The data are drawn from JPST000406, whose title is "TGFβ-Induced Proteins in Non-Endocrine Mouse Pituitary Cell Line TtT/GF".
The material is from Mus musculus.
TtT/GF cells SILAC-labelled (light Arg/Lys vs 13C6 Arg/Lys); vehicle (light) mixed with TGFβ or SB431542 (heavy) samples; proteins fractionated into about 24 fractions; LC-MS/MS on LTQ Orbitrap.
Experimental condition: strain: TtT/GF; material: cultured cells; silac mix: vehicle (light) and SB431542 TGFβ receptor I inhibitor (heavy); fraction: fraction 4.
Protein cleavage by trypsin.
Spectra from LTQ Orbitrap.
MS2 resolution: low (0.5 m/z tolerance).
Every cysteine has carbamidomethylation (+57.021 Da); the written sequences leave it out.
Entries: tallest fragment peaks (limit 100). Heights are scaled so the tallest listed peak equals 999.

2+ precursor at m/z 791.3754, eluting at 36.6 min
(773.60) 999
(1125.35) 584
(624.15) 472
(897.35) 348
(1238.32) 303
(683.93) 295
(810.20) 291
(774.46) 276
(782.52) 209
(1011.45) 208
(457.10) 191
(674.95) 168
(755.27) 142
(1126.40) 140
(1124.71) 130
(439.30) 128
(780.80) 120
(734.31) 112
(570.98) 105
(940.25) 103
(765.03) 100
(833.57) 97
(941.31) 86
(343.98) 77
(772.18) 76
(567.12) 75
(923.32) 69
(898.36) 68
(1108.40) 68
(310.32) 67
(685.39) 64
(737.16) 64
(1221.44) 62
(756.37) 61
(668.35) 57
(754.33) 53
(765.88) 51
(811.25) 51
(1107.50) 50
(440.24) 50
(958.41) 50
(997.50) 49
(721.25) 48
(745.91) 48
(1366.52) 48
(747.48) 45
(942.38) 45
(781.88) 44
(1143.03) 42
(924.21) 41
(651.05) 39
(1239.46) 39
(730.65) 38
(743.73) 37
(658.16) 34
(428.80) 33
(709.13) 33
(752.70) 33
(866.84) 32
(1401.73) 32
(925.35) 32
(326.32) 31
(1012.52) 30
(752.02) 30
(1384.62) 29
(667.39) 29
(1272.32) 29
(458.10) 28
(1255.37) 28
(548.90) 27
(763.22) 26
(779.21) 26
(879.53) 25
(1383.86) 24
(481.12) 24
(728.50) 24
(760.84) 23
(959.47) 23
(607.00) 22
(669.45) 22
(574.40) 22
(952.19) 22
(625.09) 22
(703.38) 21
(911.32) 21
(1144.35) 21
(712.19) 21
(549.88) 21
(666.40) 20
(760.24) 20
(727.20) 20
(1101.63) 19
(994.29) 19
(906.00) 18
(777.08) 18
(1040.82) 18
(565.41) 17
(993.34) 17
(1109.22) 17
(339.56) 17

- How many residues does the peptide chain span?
  Peptide length = 13 residues.

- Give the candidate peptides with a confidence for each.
  NTQINNSWGQEER(+6.02)
Estimated confidence: secure

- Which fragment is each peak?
  1125.35: y9 | 624.15: y5 | 897.35: y7 | 1238.32: y10 | 683.93: y11^2 | 810.20: y6 | 782.52: prec-H2O^2 | 1011.45: y8 | 457.10: b4 | 674.95: y11-H2O^2 | 755.27: b7-NH3 | 1126.40: y9 13C | 734.31: y12^2 | 570.98: b5 | 940.25: b8-H2O | 343.98: b3 | 772.18: b7 | 567.12: y4 | 898.36: y7 13C | 1108.40: y9-NH3 | 1221.44: y10-NH3 | 756.37: b7-NH3 13C | 811.25: y6 13C | 958.41: b8 | 1366.52: y11 | 1239.46: y10 13C | 1012.52: y8 13C | 1272.32: b11 | 458.10: b4 13C | 1255.37: b11-NH3 | 959.47: b8 13C | 625.09: y5 13C | 994.29: y8-NH3 | 993.34: y8-H2O | 1109.22: y9-NH3 13C